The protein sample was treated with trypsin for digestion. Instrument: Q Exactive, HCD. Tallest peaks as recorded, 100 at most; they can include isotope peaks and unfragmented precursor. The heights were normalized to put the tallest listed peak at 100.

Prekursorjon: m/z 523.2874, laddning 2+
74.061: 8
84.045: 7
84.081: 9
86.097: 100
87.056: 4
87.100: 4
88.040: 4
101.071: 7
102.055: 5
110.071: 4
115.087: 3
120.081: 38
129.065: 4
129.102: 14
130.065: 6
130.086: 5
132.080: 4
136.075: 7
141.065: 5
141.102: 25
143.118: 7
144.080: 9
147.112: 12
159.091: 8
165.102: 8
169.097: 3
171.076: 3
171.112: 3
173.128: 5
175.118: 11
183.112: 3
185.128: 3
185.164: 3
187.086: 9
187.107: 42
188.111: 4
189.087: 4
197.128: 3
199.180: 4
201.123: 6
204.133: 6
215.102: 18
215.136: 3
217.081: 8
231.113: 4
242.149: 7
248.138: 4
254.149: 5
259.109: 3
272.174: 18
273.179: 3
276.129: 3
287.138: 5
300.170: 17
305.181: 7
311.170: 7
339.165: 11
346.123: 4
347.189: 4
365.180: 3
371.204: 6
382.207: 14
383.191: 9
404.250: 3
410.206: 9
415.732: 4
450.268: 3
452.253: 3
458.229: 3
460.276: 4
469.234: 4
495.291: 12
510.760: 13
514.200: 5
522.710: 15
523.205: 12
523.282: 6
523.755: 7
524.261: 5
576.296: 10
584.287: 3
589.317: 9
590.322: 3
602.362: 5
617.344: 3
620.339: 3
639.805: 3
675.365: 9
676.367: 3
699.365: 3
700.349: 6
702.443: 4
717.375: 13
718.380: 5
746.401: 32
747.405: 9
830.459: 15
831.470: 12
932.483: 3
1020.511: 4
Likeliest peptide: LWAVGDVTGK [99%]
Modifications: none
Matched intensity: 40%
Cleavages seen: 8 of 9
Neutral mass: 1044.560 Da
Order not fixed by the main ion series: G5-D6
Ion assignments:
147.112: y1
204.133: y2
305.181: y3
404.250: y4
576.296: y6
675.365: y7
746.401: y8
932.483: y9
300.170: b2
371.204: b3
129.102: y1-H2O
130.086: y1-NH3
187.107: y2-NH3
458.229: y9-NH3++
272.174: a2
74.061: immonium T
84.081: immonium K-NH3
86.097: immonium L/I
88.040: immonium D
159.091: immonium W
87.100: immonium L/I isotope
188.111: y2-NH3 isotope
273.179: a2 isotope
676.367: y7 isotope
747.405: y8 isotope